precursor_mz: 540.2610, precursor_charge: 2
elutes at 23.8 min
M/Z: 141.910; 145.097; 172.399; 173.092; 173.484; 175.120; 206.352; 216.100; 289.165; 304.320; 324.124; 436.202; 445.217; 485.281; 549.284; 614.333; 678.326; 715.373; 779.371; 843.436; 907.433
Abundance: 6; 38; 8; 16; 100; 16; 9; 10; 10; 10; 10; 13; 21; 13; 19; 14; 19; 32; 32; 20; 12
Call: TAQTELM(ox)NR (confident)
Mods: oxidation on M7
Molecular formula: C42H74N14O17S
Calculated monoisotopic mass: 1078.5077 Da
Precursor mass error: -0.2 ppm
Share of listed intensity explained: 64%
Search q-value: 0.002
Protein match: Fructose-bisphosphate aldolase (MEDL_41564, A0A8S3T4S1)
Protein positions: 367-375
Residues the ladder does not order: T1-A2
Fragment ions:
- a2, 145.097
- b2, 173.092
- y1, 175.120
- y2, 289.165
- y3, 436.202
- y7-18^2, 445.217
- y4-64, 485.281
- y4, 549.284
- y5-64, 614.333
- y5, 678.326
- y6-64, 715.373
- y6, 779.371
- y7-64, 843.436
- y7, 907.433

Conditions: The sample material stems from Mytilus edulis. The digesting enzyme was trypsin. Instrument | Orbitrap Fusion.